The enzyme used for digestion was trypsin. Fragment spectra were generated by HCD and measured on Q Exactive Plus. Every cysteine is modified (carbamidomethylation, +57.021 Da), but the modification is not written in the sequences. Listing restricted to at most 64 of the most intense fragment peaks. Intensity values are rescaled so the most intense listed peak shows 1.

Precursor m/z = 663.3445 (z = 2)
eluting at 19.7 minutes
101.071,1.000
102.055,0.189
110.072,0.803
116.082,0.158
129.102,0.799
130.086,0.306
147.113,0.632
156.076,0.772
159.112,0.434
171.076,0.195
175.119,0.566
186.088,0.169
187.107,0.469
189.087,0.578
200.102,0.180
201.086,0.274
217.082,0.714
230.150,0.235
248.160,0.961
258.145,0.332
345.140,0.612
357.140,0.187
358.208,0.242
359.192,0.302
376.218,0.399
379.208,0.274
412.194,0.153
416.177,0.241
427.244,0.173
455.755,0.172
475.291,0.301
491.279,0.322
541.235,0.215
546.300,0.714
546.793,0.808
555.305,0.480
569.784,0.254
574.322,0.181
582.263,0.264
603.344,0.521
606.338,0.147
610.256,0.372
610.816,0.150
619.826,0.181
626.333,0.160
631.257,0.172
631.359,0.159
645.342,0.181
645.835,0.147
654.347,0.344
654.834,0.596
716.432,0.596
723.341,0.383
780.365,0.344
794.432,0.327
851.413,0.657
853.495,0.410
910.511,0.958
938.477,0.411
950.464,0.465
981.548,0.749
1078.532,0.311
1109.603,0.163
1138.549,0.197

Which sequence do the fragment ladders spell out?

The uncharged mass of the precursor at m/z 663.3445 (2+) is 1324.674 Da.

y series, read from the C-terminus, beginning at water plus a proton (19.018):
y1 147.113: +128.095 = K
y2 248.160: +101.047 = T
y3 376.218: +128.058 = Q
y4 475.291: +99.073 = V
y5 603.344: +128.053 = Q
y6 716.432: +113.088 = L/I
y7 853.495: +137.063 = H
y8 910.511: +57.016 = G
y9 981.548: +71.037 = A
y10 1109.603: +128.055 = Q
MH+ exceeds the last y ion by 216.08, corresponding to perhaps D + T, or E + S (order unknown)

b series | from N-terminus | start H+ (1.007):
b2 217.082: +216.075 = perhaps D + T, or E + S (order unknown)
b3 345.140: +128.058 = Q
b4 416.177: +71.037 = A
b6 610.256: +194.079 = perhaps G + H (order unknown)
b7 723.341: +113.085 = L/I
b9 950.464: +227.123 = perhaps A + R, or L/I + N, or Q + V (order unknown)
b10 1078.532: +128.068 = Q
From the final b ion to the whole peptide (MH+ minus water): 229.14 = perhaps K + T (order unknown)

That gives [gap 216.075]QAGHLQVQTK; these steps do not settle the rest. L = Leu or Ile.

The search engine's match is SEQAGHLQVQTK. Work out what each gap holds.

- SE: calculated 216.075, observed 216.075
The whole peptide comes to 1324.674 Da, against 1324.674 measured.

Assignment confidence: 0.99
Fragment annotation:
mz,ion
101.071,immonium Q
102.055,immonium E
110.072,immonium H
129.102,y1-H2O+
130.086,y1-NH3+
147.113,y1+
189.087,a2+
200.102,int(QA)
217.082,b2+
230.150,y2-H2O+
248.160,y2+
345.140,b3+
358.208,y3-H2O+
359.192,y3-NH3+
376.218,y3+
379.208,int(HLQ)
416.177,b4+
427.244,y7++
455.755,y8++
475.291,y4+
491.279,y9++
546.300,y10-H2O++
546.793,y10-NH3++
555.305,y10++
582.263,a6+
603.344,y5+
610.256,b6+
610.816,y11-H2O++
619.826,y11++
654.347,parent-H2O++
654.834,parent-NH3++
716.432,y6+
723.341,b7+
853.495,y7+
910.511,y8+
950.464,b9+
981.548,y9+
1078.532,b10+
1109.603,y10+